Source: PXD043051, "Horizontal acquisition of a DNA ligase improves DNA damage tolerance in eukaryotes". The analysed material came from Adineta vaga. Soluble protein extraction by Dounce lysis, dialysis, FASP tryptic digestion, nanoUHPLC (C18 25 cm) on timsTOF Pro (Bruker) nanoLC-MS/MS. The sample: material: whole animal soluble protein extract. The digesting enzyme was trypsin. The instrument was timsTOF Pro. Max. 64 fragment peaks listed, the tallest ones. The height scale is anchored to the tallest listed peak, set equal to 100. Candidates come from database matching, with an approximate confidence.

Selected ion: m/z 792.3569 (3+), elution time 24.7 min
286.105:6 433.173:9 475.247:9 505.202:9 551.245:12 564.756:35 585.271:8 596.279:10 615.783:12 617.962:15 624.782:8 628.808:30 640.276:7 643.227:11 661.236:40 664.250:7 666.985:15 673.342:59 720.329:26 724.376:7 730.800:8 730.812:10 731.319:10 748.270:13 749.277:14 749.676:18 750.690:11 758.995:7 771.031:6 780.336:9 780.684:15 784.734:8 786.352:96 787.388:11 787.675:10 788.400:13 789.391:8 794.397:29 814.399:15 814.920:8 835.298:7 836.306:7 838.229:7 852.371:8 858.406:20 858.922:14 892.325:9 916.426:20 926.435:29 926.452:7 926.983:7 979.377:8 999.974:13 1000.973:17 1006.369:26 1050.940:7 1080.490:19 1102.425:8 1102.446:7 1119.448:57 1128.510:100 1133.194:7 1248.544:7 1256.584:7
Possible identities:
1. ESC[Carbamidomethyl]FHSSGNIKPDENPTHYR (confident)
Modified residues: carbamidomethylation on C3
Monoisotopic mass: 2374.0397 Da
Matched intensity: 60%
Neutral mass: 2374.049 Da
Marked peaks: 475.247 -> y3, 673.342 -> y5, 787.388 -> y6, 916.426 -> y7, 1128.510 -> y9, 564.756 -> y9^2, 1256.584 -> y10, 628.808 -> y10^2, 814.399 -> y14^2, 926.435 -> y16^2, 999.974 -> y17^2, 666.985 -> y17^3, 720.329 -> y18^3, 661.236 -> b5, 748.270 -> b6, 835.298 -> b7, 892.325 -> b8, 1006.369 -> b9, 1119.448 -> b10, 643.227 -> b5-18, 1102.425 -> b10-17, 786.352 -> precursor-18^3, 836.306 -> b7 iso1